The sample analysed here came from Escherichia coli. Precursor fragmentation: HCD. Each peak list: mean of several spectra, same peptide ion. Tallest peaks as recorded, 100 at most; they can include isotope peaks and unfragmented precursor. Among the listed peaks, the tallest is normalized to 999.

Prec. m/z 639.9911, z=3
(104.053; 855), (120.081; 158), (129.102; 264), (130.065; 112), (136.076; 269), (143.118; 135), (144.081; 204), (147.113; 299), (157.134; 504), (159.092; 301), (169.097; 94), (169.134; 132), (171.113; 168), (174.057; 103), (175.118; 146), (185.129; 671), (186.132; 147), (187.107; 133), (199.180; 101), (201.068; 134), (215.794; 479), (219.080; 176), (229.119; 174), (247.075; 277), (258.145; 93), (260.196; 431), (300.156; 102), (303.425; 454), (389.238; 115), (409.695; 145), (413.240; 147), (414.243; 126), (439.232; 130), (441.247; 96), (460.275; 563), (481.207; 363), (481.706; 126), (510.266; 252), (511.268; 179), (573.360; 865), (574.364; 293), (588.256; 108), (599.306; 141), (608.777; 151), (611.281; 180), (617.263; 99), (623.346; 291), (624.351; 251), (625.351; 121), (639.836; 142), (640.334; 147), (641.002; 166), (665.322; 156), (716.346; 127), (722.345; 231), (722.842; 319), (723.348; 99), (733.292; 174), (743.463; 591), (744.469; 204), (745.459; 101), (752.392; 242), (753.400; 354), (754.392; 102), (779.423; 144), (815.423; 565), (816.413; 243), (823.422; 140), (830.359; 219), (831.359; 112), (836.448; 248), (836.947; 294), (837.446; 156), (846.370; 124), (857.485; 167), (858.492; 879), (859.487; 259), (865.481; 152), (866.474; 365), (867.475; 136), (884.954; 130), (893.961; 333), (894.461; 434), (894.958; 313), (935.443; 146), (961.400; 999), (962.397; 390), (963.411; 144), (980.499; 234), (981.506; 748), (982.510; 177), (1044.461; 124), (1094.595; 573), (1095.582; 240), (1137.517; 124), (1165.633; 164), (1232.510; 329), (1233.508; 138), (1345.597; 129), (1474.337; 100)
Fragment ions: 147.113 y1 +K, 260.196 y2 +I, 389.238 y3 +E, 460.275 y4 +A, 573.360 y5 +I, 743.463 y7 +GI, 858.492 y8 +D, 779.423 y14 2+, 836.448 y15 2+ +N, 893.961 y16 2+ +D, 247.075 b2 +MD, 733.292 b6, 846.370 b7 +L, 961.400 b8 +D, 481.207 b8 2+, 588.256 b10 2+ +VD, 1232.510 b11 +G, 1345.597 b12 +I, 129.102 y1-H2O, 884.954 y16-H2O 2+, 219.080 a2, 104.053 Imm-M, 481.706 b8 2+ M+1, 574.364 y5 M+1, 744.469 y7 M+1, 836.947 y15 2+ M+1, 837.446 y15 2+ M+2, 859.487 y8 M+1, 894.461 y16 2+ M+1, 894.958 y16 2+ M+2, 962.397 b8 M+1, 963.411 b8 M+2, 1233.508 b11 M+1
Rank 1: MDNSRELDVDGIIAEIK
Estimated confidence: 99%
Other candidates: nothing close
Modified residues: none | Molecular formula: C80H136N22O30S | Theoretical neutral mass: 1916.9513 Da | Explained intensity: 44% | Backbone bonds with an ion: 14 of 16 | Stretches of unproven order: S4-E6